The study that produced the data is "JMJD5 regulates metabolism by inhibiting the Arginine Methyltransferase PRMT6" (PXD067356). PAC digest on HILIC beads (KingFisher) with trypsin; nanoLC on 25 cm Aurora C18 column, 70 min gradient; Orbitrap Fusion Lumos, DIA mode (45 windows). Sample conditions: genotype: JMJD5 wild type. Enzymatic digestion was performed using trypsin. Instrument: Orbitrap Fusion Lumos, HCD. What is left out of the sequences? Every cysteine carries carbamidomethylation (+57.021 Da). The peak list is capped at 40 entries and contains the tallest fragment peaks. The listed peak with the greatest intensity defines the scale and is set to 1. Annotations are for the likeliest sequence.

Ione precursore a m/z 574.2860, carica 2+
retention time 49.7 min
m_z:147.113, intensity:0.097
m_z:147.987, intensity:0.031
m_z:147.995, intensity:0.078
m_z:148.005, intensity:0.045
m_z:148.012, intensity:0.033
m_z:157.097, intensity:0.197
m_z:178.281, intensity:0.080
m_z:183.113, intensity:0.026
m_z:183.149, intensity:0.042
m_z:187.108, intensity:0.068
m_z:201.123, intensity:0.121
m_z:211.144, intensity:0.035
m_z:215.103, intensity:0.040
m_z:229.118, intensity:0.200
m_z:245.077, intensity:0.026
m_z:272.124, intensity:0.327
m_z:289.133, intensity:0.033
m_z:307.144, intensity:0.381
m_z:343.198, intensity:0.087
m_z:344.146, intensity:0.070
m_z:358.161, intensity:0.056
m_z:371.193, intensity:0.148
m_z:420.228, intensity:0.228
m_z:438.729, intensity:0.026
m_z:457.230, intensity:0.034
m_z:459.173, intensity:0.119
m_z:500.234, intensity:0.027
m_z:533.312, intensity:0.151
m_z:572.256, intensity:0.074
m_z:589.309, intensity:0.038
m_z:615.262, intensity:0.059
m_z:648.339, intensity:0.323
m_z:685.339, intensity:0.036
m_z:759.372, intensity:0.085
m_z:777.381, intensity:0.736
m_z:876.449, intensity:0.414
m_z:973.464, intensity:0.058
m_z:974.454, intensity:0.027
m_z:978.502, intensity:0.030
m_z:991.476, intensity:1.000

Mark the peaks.
147.113 y_1 +K
307.144 y_2 +C
420.228 y_3 +L
533.312 y_4 +I
648.339 y_5 +D
777.381 y_6 +E
876.449 y_7 +V
438.729 y_7^2
991.476 y_8 +D
157.097 b_1 +(carb)-I
272.124 b_2 +D
371.193 b_3 +V
500.234 b_4 +E
615.262 b_5 +D
289.133 y_2-18
759.372 y_6-18
973.464 y_8-18
974.454 y_8-17
343.198 a_3
187.108 int DV-28
201.123 int VE-28
215.103 int DV
229.118 int VE
245.077 int ED
344.146 int DVE
358.161 int EDI
457.230 int VEDI
459.173 int DVED

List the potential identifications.
(carb)-IDVEDILCK
Reliability: 0.85
Lower-ranked matches: something else, probability 0.15

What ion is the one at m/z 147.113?
Identity of m/z 147.113: y_1 - the last residue (K), charge 1+.

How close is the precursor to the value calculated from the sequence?
By calculation the m/z is 574.2868, which means an error of -1.4 ppm.

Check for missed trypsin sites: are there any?
Missed cleavages: none.